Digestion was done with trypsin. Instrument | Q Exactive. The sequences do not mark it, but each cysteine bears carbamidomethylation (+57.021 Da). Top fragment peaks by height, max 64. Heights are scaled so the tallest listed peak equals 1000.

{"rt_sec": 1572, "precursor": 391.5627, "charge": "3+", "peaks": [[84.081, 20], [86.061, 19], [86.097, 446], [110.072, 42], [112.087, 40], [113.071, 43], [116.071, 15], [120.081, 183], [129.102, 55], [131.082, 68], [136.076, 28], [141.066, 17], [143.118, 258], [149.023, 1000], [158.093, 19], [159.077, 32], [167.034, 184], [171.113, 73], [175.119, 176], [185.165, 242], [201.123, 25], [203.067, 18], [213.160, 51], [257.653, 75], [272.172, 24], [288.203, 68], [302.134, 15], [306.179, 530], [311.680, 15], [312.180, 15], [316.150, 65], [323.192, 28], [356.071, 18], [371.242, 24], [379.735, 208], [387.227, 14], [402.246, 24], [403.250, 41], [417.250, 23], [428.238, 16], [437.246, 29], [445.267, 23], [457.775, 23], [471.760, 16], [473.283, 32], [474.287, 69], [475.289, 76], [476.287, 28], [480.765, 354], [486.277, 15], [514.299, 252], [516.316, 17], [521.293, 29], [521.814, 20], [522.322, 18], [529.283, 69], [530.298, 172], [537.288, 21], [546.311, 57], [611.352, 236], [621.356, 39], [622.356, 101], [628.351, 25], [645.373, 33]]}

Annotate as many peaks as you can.
m/z 175.12: y1
m/z 445.27: y4
m/z 546.31: y5
m/z 645.37: y6
m/z 323.19: y6++
m/z 379.74: y7++
m/z 437.25: y8++
m/z 480.77: y9++
m/z 530.30: y10++
m/z 213.16: b2
m/z 158.09: y1-NH3
m/z 428.24: y4-NH3
m/z 529.28: y5-NH3
m/z 628.35: y6-NH3
m/z 471.76: y9-H2O++
m/z 521.29: y10-H2O++
m/z 185.17: a2
m/z 302.13: VSD internal
m/z 316.15: SDL internal
m/z 86.10: immonium L/I
m/z 112.09: immonium R-NH3

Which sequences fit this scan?
1. IVSDLVTGGRR: near certain, 99%